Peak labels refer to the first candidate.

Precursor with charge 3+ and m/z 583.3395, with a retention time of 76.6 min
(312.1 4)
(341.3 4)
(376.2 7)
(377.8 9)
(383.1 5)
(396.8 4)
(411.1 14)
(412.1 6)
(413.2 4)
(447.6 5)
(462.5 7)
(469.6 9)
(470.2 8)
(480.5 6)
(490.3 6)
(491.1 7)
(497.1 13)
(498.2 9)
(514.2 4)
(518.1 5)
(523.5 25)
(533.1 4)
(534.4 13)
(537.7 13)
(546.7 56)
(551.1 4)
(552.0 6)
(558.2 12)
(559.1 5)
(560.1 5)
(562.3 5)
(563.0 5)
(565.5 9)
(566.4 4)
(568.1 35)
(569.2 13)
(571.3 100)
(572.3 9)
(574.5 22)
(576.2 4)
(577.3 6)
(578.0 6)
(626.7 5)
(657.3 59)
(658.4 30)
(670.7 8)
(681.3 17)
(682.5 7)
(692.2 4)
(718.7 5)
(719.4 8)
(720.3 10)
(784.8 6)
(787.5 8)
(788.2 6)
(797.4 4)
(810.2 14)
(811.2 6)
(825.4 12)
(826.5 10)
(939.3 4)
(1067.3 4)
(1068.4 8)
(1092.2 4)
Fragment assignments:
y2: 312.1
y3: 383.1
y4: 497.1
y5: 568.1
y6: 681.3
y7: 810.2
y10^2: 546.7
b3: 558.2
b4: 657.3
b5^2: 377.8
b6: 825.4
b7^2: 469.6
b8^2: 534.4
b13^2: 787.5
y10-NH3^2 or y10-H2O^2: 537.7
b3+i: 559.1
y5+i: 569.2
b4+i: 658.4
y7+i: 811.2
Match: [TMT6plex]-QSIVPALEIANAHR
Match confidence: 0.99
PTMs: a TMT 6/10/11-plex tag on the N-terminus | Formula: C74[13C]4H131N22[15N]O22 | Theoretical neutral mass: 1746.9944 Da | Error: +1.3 ppm | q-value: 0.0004 | From protein: 60 kDa heat shock protein, mitochondrial (Hspd1, P63038) | Position in protein: 255-268 | Taxon: Mus musculus | Observed mass: 1746.997 Da | Residues the ladder does not order: Q1-I3

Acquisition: Species of origin: Mus musculus. Proteolytic enzyme: trypsin. Instrument = Orbitrap Fusion Lumos; fragmentation = CID. The fragment scans are low resolution (about ±0.5 m/z).